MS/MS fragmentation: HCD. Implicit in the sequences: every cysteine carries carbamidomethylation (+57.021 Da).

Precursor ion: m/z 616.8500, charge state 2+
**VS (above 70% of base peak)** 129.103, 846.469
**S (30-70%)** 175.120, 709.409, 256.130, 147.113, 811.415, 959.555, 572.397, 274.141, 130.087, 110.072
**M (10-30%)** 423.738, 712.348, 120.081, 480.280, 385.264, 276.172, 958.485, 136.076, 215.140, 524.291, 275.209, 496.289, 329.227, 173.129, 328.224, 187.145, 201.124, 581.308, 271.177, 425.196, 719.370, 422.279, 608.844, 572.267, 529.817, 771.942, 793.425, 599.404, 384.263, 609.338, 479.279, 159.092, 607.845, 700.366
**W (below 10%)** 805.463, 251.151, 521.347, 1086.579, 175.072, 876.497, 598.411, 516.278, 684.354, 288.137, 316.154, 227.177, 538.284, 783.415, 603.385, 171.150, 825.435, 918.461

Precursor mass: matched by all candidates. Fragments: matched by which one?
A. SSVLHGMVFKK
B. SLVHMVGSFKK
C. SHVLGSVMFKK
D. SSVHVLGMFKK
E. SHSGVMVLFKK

A, peptide SSVLHGMVFKK.

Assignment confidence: firm, 99%
Identified fragments: 110.072 imm(H), 120.081 imm(F), 129.103 y(1)-H2O, 130.087 y(1)-NH3, 147.113 y(1), 175.072 b(2), 251.151 int(LH), 256.130 b(3)-H2O, 274.141 b(3), 275.209 y(2), 276.172 int(FK), 288.137 int(GMV), 422.279 y(3), 423.738 y(7)(2+), 425.196 int(HGMV), 480.280 y(8)(2+), 521.347 y(4), 529.817 y(9)(2+), 581.308 b(6), 607.845 precursor-H2O(2+), 684.354 a(7), 709.409 y(6), 712.348 b(7), 811.415 b(8), 846.469 y(7), 958.485 b(9), 959.555 y(8), 1086.579 b(10)